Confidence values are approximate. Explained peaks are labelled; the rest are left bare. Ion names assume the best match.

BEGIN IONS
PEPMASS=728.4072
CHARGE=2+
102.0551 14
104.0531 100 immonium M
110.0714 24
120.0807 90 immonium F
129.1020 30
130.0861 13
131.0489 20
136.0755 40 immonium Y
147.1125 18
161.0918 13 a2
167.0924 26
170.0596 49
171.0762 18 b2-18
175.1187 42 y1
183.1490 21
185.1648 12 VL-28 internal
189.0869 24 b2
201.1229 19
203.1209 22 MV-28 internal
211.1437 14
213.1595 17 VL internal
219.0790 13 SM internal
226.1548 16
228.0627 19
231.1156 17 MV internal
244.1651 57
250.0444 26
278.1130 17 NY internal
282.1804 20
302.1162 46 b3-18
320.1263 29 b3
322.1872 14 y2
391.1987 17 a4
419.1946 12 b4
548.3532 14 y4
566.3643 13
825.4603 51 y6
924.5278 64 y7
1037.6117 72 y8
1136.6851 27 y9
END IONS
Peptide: TSMVLVNYLLFR
Probability: 99%
Molecular formula: C68H110N16O17S
Mass error: +2.9 ppm
Intensity explained: 66%
Source protein: Serpin family A member 3M (Serpina3m, F1LR92)
Position in protein: 201-212
Measured neutral mass: 1454.800 Da
Residues whose order the peaks leave open: T1-S2, N7-Y8

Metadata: The sample comes from Rattus norvegicus. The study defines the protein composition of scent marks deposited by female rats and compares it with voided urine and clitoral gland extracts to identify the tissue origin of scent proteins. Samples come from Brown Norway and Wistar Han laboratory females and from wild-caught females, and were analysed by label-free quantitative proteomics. Enzymatic digestion was performed using trypsin.